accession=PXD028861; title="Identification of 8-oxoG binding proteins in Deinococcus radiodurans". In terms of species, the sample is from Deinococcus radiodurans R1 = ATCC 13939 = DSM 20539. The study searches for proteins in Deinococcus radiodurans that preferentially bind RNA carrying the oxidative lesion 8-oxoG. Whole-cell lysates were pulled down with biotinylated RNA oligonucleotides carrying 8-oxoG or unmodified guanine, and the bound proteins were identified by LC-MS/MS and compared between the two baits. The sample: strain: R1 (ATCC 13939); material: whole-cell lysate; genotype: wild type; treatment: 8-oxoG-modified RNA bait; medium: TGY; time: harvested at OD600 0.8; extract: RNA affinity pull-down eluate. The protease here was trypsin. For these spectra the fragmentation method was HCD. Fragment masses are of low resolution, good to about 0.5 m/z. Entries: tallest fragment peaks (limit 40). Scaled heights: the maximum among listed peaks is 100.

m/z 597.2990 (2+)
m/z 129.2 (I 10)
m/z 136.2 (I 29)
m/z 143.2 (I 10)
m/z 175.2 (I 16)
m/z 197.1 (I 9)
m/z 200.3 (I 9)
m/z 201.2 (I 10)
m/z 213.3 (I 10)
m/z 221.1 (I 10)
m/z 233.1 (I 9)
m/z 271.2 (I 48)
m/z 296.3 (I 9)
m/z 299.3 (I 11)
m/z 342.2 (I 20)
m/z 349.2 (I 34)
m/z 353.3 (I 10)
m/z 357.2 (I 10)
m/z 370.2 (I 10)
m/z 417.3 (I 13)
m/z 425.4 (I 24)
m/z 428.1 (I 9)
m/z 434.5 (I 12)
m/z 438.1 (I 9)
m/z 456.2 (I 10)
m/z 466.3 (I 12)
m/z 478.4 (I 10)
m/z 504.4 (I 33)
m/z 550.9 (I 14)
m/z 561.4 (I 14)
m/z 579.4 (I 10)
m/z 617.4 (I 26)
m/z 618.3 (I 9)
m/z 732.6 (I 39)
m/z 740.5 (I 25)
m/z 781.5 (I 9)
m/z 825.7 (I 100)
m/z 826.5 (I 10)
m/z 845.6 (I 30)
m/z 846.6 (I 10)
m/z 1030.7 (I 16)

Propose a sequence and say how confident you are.
YGQLDLSNAGR
Assignment confidence: 99%

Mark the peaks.
y1 (175.2), y4 (417.3), y5 (504.4), y6 (617.4), y7 (732.6), y8 (845.6), y10 (1030.7), b2 (221.1), b3 (349.2), y6 M+1 (618.3), y8 M+1 (846.6)